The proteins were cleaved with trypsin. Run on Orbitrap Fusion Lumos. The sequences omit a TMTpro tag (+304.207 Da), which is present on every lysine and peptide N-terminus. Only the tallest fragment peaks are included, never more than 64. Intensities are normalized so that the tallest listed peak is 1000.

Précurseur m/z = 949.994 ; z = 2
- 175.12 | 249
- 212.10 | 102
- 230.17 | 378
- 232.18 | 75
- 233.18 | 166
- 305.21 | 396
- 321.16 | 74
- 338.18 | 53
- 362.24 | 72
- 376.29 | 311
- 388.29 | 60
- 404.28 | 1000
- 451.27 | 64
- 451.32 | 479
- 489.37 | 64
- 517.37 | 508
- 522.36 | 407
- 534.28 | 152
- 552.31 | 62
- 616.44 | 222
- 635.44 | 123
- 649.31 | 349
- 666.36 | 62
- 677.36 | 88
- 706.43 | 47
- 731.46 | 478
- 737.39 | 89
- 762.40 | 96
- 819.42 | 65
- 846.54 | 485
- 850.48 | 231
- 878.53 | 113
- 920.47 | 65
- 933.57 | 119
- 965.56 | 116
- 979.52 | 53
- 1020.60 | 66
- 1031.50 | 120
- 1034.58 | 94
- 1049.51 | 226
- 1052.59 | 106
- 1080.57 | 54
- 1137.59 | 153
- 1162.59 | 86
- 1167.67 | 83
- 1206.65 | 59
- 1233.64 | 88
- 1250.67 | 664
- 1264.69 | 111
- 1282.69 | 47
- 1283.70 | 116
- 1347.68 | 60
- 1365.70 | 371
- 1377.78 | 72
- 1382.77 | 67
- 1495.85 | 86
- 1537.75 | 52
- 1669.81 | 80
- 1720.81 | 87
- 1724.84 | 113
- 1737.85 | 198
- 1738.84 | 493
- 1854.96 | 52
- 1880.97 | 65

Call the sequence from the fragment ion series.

From precursor m/z 949.994 and charge 2+, the neutral mass comes to 1897.973 Da.

y series, C-terminal residue first, counted from water plus a proton (19.018):
y1 175.12: +156.10 = R
y2 338.18: +163.06 = Y
y3 451.27: +113.09 = L/I
y4 552.31: +101.04 = T
y5 666.36: +114.05 = N
y6 737.39: +71.03 = A
y7 850.48: +113.09 = L/I
y8 979.52: +129.04 = E
y9 1080.57: +101.05 = T
y10 1137.59: +57.02 = G
y11 1250.67: +113.08 = L/I
y12 1365.70: +115.03 = D
y14 1537.75: +172.05 = a gap that could be D + G
Between the last y ion and the whole peptide (MH+): 361.23 = G with the terminal +304.21

For the b series, read from the N-terminus and start from a proton (1.007):
b1 362.24: +361.23 = G with the terminal +304.21
b3 534.28: +172.04 = a gap that could be D + G
b4 649.31: +115.03 = D
b5 762.40: +113.09 = L/I
b6 819.42: +57.02 = G
b7 920.47: +101.05 = T
b8 1049.51: +129.04 = E
b9 1162.59: +113.08 = L/I
b11 1347.68: +185.09 = a gap that could be A + N, or G + Q

Result: G{172.04}DLGTELANTLYR, incomplete where a mass is shown. L stands for leucine or isoleucine, which have the same mass.

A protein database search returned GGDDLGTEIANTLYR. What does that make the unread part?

GD weighs 172.048, for the gap of 172.04.
Whole peptide: calculated 1897.971 Da, measured 1897.973.

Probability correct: 0.99
Assigned peaks: 1250.67 y11, 305.21 tag ion, 1365.70 y12, 649.31 b4, 175.12 y1, 850.48 y7, 1049.51 b8, 1137.59 y10, 534.28 b3, 1031.50 b8-H2O, 762.40 b5, 737.39 y6, 1162.59 b9, 321.16 y2-NH3, 362.24 b1, 920.47 b7, 819.42 b6, 451.27 y3, 666.36 y5, 552.31 y4, 1347.68 b11, 1080.57 y9, 338.18 y2, 979.52 y8, 1537.75 y14